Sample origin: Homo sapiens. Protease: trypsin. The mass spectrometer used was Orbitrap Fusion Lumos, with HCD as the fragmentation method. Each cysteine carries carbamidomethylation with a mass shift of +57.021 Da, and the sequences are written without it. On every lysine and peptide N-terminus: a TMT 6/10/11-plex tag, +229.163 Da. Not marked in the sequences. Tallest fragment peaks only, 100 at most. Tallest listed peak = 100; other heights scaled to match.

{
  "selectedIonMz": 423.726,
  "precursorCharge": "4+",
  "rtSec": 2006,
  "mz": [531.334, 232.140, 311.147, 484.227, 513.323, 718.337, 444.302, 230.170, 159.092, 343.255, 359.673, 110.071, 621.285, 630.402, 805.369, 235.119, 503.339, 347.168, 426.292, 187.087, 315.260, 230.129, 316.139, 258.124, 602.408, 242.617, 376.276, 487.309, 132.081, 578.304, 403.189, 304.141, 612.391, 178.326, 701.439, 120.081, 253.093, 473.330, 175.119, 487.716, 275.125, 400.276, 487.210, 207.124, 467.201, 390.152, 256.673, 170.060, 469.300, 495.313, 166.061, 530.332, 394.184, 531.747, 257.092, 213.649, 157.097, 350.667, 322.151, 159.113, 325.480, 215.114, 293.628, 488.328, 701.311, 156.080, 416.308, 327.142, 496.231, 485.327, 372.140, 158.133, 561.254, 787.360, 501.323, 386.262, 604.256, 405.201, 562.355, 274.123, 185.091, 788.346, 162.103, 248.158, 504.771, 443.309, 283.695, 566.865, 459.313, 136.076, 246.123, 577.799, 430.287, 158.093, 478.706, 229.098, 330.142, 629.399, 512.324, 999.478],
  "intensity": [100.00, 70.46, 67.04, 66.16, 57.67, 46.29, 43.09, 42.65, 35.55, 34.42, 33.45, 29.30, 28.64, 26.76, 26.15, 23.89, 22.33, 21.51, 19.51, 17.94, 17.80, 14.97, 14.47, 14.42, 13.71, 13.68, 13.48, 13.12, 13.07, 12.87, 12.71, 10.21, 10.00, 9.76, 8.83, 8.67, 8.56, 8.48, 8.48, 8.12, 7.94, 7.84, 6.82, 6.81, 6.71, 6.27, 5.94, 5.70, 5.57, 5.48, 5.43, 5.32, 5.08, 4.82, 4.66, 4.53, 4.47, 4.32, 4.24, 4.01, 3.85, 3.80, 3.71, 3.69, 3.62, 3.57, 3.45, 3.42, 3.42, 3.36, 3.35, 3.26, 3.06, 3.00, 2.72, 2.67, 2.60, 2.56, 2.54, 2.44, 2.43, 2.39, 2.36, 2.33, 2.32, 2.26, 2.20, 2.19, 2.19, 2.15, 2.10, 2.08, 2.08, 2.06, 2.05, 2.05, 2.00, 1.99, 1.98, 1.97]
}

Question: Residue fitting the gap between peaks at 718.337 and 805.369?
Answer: It works out to 87.032, which fits serine (S) (residue mass 87.032).

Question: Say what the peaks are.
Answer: 110.071 -> Imm-H, 157.097 -> int. SP-CO, 158.093 -> y1-NH3, 159.092 -> Imm-W, 175.119 -> y1, 185.091 -> int. SP, 207.124 -> int. PH-CO, 215.114 -> y2-NH3, 230.129 -> int. AW-CO, 230.170 -> cleaved tag, 232.140 -> y2, 235.119 -> int. PH, 242.617 -> y4²⁺, 253.093 -> int. HD, 258.124 -> int. AW, 275.125 -> int. HH, 304.141 -> int. SPH-H2O, 311.147 -> y5²⁺, 315.260 -> a1, 322.151 -> int. SPH, 330.142 -> y3-NH3, 343.255 -> b1, 347.168 -> y3, 350.667 -> y6-H2O²⁺, 359.673 -> y6²⁺, 390.152 -> int. HHD, 394.184 -> y7-H2O²⁺, 403.189 -> y7²⁺, 416.308 -> a2, 426.292 -> b2-H2O, 444.302 -> b2, 467.201 -> y4-NH3, 484.227 -> y4, 487.716 -> y8-NH3²⁺, 496.231 -> y8²⁺, 503.339 -> a3, 513.323 -> b3-H2O, 531.334 -> b3, 531.747 -> y9²⁺, 602.408 -> a4, 604.256 -> y5-NH3, 612.391 -> b4-H2O, 621.285 -> y5, 630.402 -> b4, 701.311 -> y6-NH3, 701.439 -> b5, 718.337 -> y6, 787.360 -> y7-H2O, 788.346 -> y7-NH3, 805.369 -> y7

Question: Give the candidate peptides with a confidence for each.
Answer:
1) ITSVAWSPHHDGR: 99%

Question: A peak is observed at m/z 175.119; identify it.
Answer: The annotation at m/z 175.119 is y1, which stands for the last residue (R), charge 1+.